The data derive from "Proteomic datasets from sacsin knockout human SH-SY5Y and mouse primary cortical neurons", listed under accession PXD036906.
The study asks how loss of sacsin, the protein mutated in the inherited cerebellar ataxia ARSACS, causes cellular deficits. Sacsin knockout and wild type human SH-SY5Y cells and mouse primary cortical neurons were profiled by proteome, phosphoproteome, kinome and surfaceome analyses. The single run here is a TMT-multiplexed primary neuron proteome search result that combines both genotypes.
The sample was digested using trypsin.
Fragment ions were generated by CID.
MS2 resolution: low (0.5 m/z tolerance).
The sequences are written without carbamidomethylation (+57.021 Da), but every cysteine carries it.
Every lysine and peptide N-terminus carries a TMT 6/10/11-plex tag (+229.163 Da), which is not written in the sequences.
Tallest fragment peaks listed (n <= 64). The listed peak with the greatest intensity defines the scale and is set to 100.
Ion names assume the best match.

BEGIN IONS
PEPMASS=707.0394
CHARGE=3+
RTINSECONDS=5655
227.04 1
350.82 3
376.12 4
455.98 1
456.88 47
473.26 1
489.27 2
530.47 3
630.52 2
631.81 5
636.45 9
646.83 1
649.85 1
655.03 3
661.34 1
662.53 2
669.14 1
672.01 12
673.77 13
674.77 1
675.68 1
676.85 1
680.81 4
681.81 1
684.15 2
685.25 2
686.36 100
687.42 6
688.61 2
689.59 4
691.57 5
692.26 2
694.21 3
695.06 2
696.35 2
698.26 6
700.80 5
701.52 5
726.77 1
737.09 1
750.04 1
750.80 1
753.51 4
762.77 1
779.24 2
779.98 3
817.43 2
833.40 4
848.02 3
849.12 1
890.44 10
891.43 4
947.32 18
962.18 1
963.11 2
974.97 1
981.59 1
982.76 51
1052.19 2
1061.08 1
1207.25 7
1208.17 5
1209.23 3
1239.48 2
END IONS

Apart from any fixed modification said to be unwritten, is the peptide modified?
Nope.

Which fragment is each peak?
ion	m/z
b2^2+ +LK	350.82
b4^2+ +PD	456.88
b7^2+ +FPD	636.45
b8^2+ +A	672.01
b9^2+ +Y	753.51
b10^2+ +C	833.40
b11^2+ +N	890.44
b12^2+ +L	947.32
b13^2+ +A	982.76

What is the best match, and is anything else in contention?
1. LKPDFPDAYCNLAH: confident, 99%

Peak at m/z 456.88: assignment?
Ion: b4^2+. m/z: 456.88. Corresponds to the first 4 residues (LKPD), charge 2+.

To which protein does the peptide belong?
UDP-N-acetylglucosamine--peptide N-acetylglucosaminyltransferase 110 kDa subunit (Ogt, Q8CGY8), residues 458 to 471.